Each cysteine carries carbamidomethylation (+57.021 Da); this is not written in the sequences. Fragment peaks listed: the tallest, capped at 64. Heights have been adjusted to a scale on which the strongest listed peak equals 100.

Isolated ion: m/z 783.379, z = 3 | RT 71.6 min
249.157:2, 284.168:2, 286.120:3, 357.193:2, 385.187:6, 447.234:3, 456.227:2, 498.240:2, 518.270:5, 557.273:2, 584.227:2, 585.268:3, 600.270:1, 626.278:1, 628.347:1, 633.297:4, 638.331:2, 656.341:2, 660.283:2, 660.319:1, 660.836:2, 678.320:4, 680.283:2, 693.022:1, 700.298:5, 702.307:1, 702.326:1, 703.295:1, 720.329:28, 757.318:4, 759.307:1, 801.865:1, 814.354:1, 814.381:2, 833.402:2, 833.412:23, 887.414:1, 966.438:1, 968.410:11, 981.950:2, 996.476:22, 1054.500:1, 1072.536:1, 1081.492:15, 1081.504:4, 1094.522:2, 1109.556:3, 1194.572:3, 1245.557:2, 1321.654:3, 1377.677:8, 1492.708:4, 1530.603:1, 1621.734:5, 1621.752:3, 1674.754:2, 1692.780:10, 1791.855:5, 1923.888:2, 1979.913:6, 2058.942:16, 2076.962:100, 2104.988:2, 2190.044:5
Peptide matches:
#1 ASLPGMVAEDGPNLYISDAYHK 99%
Modified residues: none | Elemental formula: C104H158N26O34S | Theoretical neutral mass: 2347.1154 Da | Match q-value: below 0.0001 | Precursor neutral mass: 2347.115 Da | Stretches of unproven order: A1-S2, G5-M6, P12-N13, H21-K22
Peaks accounted for: 284.168 -> y2, 286.120 -> int(PGM), 385.187 -> int(PGMV), 447.234 -> y3, 456.227 -> int(PGMVA), 518.270 -> y4, 557.273 -> b6, 585.268 -> int(PGMVAE), 628.347 -> a7, 633.297 -> y5, 638.331 -> b7-H2O, 656.341 -> b7, 660.836 -> y11++, 720.329 -> y6, 833.412 -> y7, 887.414 -> y16-H2O++, 981.950 -> y18-NH3++, 996.476 -> y8, 1109.556 -> y9, 1377.677 -> y12, 1492.708 -> y13, 1621.752 -> y14, 1692.780 -> y15, 1791.855 -> y16, 1979.913 -> y18, 2058.942 -> y19-H2O, 2076.962 -> y19, 2190.044 -> y20

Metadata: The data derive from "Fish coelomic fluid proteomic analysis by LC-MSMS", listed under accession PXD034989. The sample was digested using trypsin. Spectra were acquired on timsTOF Pro.